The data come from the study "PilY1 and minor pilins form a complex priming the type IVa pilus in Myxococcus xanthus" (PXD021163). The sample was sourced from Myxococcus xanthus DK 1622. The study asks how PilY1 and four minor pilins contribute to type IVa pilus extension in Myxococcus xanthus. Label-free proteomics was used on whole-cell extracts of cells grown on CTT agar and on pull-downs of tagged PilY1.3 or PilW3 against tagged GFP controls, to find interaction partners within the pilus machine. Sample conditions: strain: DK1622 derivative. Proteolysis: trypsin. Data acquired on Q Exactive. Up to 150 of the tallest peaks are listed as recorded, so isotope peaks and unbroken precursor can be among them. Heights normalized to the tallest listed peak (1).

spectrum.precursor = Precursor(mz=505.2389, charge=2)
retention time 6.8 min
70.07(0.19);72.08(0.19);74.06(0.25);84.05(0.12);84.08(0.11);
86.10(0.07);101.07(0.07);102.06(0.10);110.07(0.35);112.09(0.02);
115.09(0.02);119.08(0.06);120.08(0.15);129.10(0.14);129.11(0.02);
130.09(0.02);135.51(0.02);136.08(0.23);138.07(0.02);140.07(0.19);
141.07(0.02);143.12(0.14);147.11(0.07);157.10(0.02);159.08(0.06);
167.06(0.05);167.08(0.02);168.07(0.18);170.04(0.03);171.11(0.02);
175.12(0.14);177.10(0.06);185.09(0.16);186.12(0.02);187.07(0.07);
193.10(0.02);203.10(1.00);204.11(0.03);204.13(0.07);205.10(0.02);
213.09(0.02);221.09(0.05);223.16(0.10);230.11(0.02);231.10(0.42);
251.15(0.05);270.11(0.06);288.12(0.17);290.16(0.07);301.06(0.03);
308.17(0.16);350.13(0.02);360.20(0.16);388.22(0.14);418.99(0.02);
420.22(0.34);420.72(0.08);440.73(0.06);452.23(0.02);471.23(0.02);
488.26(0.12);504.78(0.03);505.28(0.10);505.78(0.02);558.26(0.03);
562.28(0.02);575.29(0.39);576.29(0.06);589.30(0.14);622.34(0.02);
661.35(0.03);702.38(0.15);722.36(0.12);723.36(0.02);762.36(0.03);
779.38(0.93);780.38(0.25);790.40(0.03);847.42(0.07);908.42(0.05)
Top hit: TEGFSQGQR
Confidence in the match: near certain
Modified residues: none; Elemental formula: C41H64N14O16; Monoisotopic mass: 1008.4625 Da; Explained intensity: 54%; Bond coverage: 7 of 8; Species: Myxococcus xanthus; Order taken from the database: G7-Q8
Ion assignments: 74.06 (a1), 84.05 (Imm-E-H2O), 101.07 (Imm-Q), 102.06 (Imm-E), 112.09 (Imm-R-NH3), 120.08 (Imm-F), 159.08 (internal EG-CO), 175.12 (y1), 177.10 (internal GF-CO), 187.07 (internal EG), 203.10 (a2), 204.11 (a2 isotope), 205.10 (internal GF), 213.09 (b2-H2O), 231.10 (b2), 270.11 (b3-H2O), 288.12 (b3), 360.20 (y3), 471.23 (y4-NH3), 488.26 (y4), 558.26 (y5-NH3), 575.29 (y5), 576.29 (y5 isotope), 722.36 (y6), 723.36 (y6 isotope), 762.36 (y7-NH3), 779.38 (y7), 780.38 (y7 isotope), 908.42 (y8)